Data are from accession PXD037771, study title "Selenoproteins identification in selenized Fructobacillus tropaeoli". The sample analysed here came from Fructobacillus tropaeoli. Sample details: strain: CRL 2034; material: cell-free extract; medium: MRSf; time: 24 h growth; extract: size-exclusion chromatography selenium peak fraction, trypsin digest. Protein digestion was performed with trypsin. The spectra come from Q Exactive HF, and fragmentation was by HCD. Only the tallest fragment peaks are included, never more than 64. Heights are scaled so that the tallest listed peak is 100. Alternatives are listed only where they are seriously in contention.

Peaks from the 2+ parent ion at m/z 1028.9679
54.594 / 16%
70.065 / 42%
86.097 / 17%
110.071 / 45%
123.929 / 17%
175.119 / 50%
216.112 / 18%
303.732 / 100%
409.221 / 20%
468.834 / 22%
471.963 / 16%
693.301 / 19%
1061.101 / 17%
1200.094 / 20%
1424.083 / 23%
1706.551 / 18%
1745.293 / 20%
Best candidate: GWGGPTHDQAGMPIENSFR 60%
Measured neutral mass: 2055.921 Da
Peak labels: 175.119: y1 | 110.071: imm(H) | 70.065: imm(P) | 409.221: y3 | 693.301: b7 | 216.112: a2 | 86.097: imm(L/I)